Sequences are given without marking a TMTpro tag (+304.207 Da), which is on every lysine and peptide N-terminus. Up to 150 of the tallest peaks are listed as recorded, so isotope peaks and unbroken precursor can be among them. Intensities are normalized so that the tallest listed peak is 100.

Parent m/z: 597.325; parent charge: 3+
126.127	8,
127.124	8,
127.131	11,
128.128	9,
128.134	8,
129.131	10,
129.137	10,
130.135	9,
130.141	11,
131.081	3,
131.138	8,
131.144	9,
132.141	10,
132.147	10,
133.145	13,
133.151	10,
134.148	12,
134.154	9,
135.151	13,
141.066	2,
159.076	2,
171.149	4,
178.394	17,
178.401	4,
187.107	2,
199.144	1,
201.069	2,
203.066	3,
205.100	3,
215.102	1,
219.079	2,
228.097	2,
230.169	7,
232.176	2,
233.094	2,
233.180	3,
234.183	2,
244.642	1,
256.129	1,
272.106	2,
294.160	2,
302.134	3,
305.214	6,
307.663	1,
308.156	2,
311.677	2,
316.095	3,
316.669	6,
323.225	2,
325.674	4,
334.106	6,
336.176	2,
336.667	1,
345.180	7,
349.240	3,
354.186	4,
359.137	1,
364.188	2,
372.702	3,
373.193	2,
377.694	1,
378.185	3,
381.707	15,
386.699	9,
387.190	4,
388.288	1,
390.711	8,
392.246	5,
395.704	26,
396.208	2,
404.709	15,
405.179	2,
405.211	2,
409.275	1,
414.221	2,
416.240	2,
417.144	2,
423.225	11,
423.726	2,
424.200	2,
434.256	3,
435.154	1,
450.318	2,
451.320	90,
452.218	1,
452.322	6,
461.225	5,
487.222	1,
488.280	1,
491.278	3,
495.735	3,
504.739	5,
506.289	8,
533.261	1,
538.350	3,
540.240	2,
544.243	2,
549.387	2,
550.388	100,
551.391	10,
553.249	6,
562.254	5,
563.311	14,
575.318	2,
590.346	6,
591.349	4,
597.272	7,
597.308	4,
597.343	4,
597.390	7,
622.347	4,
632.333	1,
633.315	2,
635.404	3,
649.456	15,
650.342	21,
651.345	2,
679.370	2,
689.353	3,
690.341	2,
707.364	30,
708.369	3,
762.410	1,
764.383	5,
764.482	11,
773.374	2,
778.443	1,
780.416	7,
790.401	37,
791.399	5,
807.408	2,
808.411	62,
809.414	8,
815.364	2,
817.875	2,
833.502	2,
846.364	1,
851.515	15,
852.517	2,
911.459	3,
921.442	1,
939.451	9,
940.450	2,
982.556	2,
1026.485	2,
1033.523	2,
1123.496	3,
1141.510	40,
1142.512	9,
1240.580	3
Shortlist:
  SNGSGTMSDVVK | confident
Modified residues: only the fixed ones
Chemical formula: C62[13C]14H130N16[15N]4O26S
Monoisotopic mass: 1788.9537 Da
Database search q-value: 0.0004
Protein: Cerevisin (PRB1, P09232)
Position in protein: 386-397
Taxon: Saccharomyces cerevisiae
Matched peaks:
- 126.13: reporter ion
- 127.12: reporter ion
- 127.13: reporter ion
- 128.13: reporter ion
- 128.13: reporter ion
- 129.13: reporter ion
- 129.14: reporter ion
- 130.14: reporter ion
- 130.14: reporter ion
- 131.08: internal GT-28
- 131.14: reporter ion
- 131.14: reporter ion
- 132.14: reporter ion
- 132.15: reporter ion
- 133.15: reporter ion
- 133.15: reporter ion
- 134.15: reporter ion
- 134.15: reporter ion
- 135.15: reporter ion
- 141.07: internal GT-18
- 159.08: internal GT
- 171.15: internal VV-28
- 187.11: internal DV-28
- 199.14: internal VV
- 201.07: internal MS-18
- 203.07: internal SD
- 205.10: internal TM-28
- 215.10: internal DV
- 219.08: internal MS
- 233.09: internal TM
- 302.13: internal SDV
- 305.21: tag ion
- 316.10: internal MSD-18
- 334.11: internal MSD
- 392.25: b1
- 435.15: internal TMSD
- 451.32: y1
- 452.32: y1 isotope
- 488.28: b2-18
- 506.29: b2
- 550.39: y2
- 551.39: y2 isotope
- 563.31: b3
- 622.35: a4
- 632.33: b4-18
- 633.32: b4-17
- 649.46: y3
- 650.34: b4
- 651.35: b4 isotope
- 679.37: a5
- 689.35: b5-18
- 690.34: b5-17
- 707.36: b5
- 708.37: b5 isotope
- 764.48: y4
- 780.42: a6
- 790.40: b6-18
- 791.40: b6-18 isotope
- 808.41: b6
- 809.41: b6 isotope
- 833.50: y5-18
- 851.52: y5
- 852.52: y5 isotope
- 911.46: a7
- 921.44: b7-18
- 939.45: b7
- 940.45: b7 isotope
- 982.56: y6
- 1026.49: b8
- 1123.50: b9-18
- 1141.51: b9
- 1142.51: b9 isotope
- 1240.58: b10

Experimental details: Sample organism: Saccharomyces cerevisiae. Sample conditions: strain: W303; material: cells; genotype: wild type; medium: YEPD (yeast extract, peptone, glucose); method: TMT isobaric labelling. The protein sample was treated with trypsin for digestion. The data were collected using HCD fragmentation.